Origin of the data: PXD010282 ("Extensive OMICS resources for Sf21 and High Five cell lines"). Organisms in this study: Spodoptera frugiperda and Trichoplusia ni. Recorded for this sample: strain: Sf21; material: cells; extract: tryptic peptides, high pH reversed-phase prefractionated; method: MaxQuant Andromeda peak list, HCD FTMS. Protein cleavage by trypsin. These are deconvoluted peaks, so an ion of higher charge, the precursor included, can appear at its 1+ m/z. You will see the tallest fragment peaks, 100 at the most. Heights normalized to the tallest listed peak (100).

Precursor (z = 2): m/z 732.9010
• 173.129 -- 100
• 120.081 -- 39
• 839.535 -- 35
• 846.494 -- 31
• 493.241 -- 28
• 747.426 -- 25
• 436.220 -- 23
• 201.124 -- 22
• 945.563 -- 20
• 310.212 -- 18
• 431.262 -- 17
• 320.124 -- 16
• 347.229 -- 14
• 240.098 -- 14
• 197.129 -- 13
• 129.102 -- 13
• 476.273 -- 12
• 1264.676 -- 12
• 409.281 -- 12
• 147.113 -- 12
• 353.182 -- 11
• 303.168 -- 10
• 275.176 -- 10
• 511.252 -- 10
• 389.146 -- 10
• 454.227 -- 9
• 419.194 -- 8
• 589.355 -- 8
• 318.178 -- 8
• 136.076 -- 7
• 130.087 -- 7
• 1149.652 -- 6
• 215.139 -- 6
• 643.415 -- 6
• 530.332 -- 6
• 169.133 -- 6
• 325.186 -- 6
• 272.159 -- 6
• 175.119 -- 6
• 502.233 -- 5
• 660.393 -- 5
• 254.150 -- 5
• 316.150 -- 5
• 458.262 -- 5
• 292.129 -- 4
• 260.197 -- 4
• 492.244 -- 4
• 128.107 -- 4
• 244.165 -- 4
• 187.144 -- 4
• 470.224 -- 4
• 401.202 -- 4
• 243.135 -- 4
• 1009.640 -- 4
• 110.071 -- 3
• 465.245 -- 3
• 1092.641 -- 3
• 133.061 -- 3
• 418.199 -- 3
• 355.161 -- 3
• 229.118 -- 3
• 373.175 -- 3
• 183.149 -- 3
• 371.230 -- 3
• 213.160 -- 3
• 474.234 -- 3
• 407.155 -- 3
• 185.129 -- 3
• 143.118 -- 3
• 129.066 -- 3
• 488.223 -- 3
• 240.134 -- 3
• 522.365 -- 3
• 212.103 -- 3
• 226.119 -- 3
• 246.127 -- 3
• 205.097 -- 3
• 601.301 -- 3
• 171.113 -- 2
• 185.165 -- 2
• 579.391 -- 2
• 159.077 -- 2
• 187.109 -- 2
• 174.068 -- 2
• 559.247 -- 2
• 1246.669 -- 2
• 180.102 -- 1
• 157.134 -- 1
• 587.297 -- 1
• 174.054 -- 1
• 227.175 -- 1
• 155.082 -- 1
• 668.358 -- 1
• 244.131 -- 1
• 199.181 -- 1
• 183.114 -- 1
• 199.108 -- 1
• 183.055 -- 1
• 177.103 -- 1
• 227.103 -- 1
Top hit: SIDGFVVSAIESLK (99%)
Formula: C66H109N15O22
Calculated mass: 1463.7872 Da
Cleavages seen: 12 of 13
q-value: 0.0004
Measured neutral mass: 1463.787 Da
Marked peaks:
147.113: y1
260.197: y2
347.229: y3
476.273: y4
589.355: y5
660.393: y6
747.426: y7
846.494: y8
945.563: y9
1149.652: y11
1264.676: y12
201.124: b2
316.150: b3
373.175: b4
129.102: y1-H2O
130.087: y1-NH3
458.262: y4-H2O
1246.669: y12-H2O
183.114: b2-H2O
355.161: b4-H2O
502.233: b5-H2O
601.301: b6-H2O
173.129: a2
157.134: internal AI-CO
159.077: internal SA
177.103: internal GF-CO
185.129: internal AI
187.109: internal VS
205.097: internal GF
215.139: internal IE-CO
229.118: internal ID
243.135: internal IE
254.150: internal SAI-H2O
272.159: internal SAI
320.124: internal DGF
371.230: internal VSAI
401.202: internal SAIE
419.194: internal DGFV
120.081: immonium F